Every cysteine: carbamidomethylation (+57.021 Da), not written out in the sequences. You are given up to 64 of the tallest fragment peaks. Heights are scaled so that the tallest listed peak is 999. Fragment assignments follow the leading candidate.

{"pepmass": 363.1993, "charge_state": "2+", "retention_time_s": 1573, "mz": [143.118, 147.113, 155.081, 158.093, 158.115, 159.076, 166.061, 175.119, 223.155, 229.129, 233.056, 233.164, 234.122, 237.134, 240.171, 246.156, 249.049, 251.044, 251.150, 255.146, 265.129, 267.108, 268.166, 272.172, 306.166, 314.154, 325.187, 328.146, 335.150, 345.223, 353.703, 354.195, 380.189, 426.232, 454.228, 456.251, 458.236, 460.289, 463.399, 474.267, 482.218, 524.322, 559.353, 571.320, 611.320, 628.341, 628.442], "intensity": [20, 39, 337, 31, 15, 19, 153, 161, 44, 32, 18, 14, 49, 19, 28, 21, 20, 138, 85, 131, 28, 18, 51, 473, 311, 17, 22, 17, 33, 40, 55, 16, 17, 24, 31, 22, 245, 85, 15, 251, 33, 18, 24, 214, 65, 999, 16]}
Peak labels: 628.341 [y6], 272.172 [y2], 155.081 [b2], 458.236 [y4], 571.320 [y5], 175.119 [y1], 255.146 [y2-17], 611.320 [y6-17], 268.166 [b3], 158.093 [y1-17], 454.228 [b5], 240.171 [a3], 426.232 [a5], 325.187 [b4], 354.195 [p-18^2+]
Suggested sequence: PGLGEPR
Conf.: 98%
Molecular formula: C31H52N10O10 | Mass error: -3.8 ppm | Cleavages seen: 6 of 6 | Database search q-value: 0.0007 | Neutral mass: 724.384 Da | Order not shown by the fragments: none

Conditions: The biological source of the sample is Mus musculus. The sample was digested using trypsin. Measured on Q Exactive HF (HCD).